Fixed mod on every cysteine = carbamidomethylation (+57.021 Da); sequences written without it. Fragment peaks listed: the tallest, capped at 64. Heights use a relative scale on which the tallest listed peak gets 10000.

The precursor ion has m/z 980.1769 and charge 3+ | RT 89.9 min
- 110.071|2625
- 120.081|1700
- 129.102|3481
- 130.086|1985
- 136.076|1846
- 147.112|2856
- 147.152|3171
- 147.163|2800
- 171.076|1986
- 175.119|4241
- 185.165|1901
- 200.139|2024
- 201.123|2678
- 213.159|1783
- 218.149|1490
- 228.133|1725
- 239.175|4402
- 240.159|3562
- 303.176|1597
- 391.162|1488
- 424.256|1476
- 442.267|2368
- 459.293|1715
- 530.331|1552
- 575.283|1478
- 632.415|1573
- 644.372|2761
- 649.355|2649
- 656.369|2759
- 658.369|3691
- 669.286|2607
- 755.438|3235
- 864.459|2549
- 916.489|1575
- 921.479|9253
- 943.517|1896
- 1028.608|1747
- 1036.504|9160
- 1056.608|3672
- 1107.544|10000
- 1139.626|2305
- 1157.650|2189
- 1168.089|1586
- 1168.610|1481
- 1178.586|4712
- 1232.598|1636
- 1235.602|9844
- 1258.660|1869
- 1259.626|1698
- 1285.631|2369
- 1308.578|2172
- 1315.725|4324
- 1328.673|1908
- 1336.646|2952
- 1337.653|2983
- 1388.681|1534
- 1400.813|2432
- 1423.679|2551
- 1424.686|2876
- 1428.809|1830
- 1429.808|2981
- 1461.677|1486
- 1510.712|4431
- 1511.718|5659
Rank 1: RKEELVSTLTTGISSTGAADGGYNAQLAK, near certain
Formula: C124H208N36O46
Error: +1.5 ppm
Bonds covered: 20 of 28
Source protein: Structural maintenance of chromosomes protein 2 (SMC2, P38989)
Protein positions: 377-405
Organism: Saccharomyces cerevisiae
Measured neutral mass: 2937.509 Da
Order taken from the database: R1-L5, S7-T8, T11-G12, G22-Y23, Q26-L27
Peak assignments:
| m/z | ion |
|---|---|
| 147.11 | y1+ |
| 218.15 | y2+ |
| 459.29 | y4+ |
| 530.33 | y5+ |
| 644.37 | y6+ |
| 864.46 | y8+ |
| 921.48 | y9+ |
| 1036.50 | y10+ |
| 1107.54 | y11+ |
| 1178.59 | y12+ |
| 1235.60 | y13+ |
| 1336.65 | y14+ |
| 1423.68 | y15+ |
| 1510.71 | y16+ |
| 656.37 | b5+ |
| 755.44 | b6+ |
| 943.52 | b8+ |
| 1056.61 | b9+ |
| 1157.65 | b10+ |
| 1315.73 | b12+ |
| 658.37 | b12++ |
| 1428.81 | b13+ |
| 916.49 | b18++ |
| 129.10 | y1-H2O+ |
| 130.09 | y1-NH3+ |
| 200.14 | y2-H2O+ |
| 201.12 | y2-NH3+ |
| 442.27 | y4-NH3+ |
| 1139.63 | b10-H2O+ |
| 649.36 | b12-H2O++ |
| 1028.61 | a9+ |
| 1400.81 | a13+ |
| 185.17 | LV-CO internal |
| 213.16 | LV internal |
| 136.08 | immonium Y |
| 1337.65 | y14+ isotope |
| 1424.69 | y15+ isotope |
| 1429.81 | b13+ isotope |
| 1511.72 | y16+ isotope |

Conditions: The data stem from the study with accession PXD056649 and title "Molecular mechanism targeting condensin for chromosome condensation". The sample material stems from Saccharomyces cerevisiae. Crosslinking mass spectrometry of recombinant budding yeast proteins to map how the shugoshin Sgo1 binds the condensin subunit Ycg1. Full-length Sgo1 with the condensin holo-complex, and an Sgo1 fragment (350-590) with a Ycg1-Brn1 subcomplex, were crosslinked with BS3 or EDC and the crosslinked bands were digested and analysed. Recorded for this sample: material: recombinant full-length Sgo1 with condensin holo-complex; treatment: BS3 crosslinking; extract: gel band, GluC then trypsin digest. Proteins were digested with trypsin. Acquisition was done on Orbitrap Fusion Lumos.